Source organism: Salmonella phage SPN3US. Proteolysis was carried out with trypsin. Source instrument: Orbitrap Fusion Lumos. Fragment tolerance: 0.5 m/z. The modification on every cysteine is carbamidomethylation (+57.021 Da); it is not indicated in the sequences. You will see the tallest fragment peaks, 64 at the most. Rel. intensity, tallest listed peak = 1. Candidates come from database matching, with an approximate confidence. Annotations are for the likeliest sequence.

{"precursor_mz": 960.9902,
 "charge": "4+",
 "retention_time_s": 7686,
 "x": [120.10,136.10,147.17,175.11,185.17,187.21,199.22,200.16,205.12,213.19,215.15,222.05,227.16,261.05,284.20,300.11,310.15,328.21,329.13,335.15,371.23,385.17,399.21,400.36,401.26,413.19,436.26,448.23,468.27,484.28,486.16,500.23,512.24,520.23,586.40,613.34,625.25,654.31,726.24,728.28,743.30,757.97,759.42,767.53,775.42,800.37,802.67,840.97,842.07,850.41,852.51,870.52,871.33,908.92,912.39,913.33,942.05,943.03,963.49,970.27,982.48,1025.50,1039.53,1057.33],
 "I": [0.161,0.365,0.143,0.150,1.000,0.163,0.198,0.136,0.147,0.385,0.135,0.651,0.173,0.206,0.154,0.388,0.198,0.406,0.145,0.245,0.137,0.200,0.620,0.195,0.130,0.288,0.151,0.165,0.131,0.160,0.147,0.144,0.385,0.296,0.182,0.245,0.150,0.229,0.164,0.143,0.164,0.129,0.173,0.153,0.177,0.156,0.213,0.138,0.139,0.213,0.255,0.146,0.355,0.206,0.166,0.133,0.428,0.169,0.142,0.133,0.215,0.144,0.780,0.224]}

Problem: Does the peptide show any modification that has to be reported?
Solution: Yes - oxidation on M18 and oxidation on M30.

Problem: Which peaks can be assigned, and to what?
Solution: 147.17 y1 +K, 310.15 y2 +Y, 743.30 y6, 586.40 y9(2+) +YQH, 759.42 y13(2+), 852.51 y15(2+) +VS, 982.48 y17(2+) +M(+15.99)L, 213.19 b2 +VI, 328.21 b3 +D, 399.21 b4 +A, 512.24 b5 +L, 185.17 a2, 300.11 a3, 625.25 b6 or y5-NH3, 726.24 y6-NH3 or b7, 120.10 F immonium, 136.10 Y immonium, 400.36 b4 isotope

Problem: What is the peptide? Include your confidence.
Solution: VIDALITNFHLPESTLIM(+15.99)LVSAFAGYQHTM(+15.99)NAYK (prob. 0.99)

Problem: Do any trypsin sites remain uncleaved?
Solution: Missed sites: 0.